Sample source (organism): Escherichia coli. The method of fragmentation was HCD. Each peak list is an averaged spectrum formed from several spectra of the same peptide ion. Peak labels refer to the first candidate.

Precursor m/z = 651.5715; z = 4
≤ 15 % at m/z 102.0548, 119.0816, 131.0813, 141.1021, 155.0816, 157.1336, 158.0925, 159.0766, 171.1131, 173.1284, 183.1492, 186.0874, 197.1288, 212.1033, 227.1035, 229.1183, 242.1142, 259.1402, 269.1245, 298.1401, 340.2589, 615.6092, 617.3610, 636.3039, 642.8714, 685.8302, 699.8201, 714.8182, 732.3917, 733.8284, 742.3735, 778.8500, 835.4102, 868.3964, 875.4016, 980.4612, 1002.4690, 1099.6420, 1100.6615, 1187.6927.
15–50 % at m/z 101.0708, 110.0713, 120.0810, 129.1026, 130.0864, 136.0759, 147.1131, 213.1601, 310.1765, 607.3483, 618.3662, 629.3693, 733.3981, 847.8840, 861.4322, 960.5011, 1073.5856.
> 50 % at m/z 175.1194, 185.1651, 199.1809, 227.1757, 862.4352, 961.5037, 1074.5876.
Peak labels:
147.1131  y1 +K
310.1765  y2 +Y
1002.4690  y17++
213.1601  b2 +VI
129.1026  y1-H2O
130.0864  y1-NH3
185.1651  a2
101.0708  imm(Q)
102.0548  imm(E)
136.0759  imm(Y)
Putative peptide: VIASTQPAQTTVYLEQPEAIDYK with a potassium ion in place of a proton (+37.956 Da); the site is not settled
Confidence: about even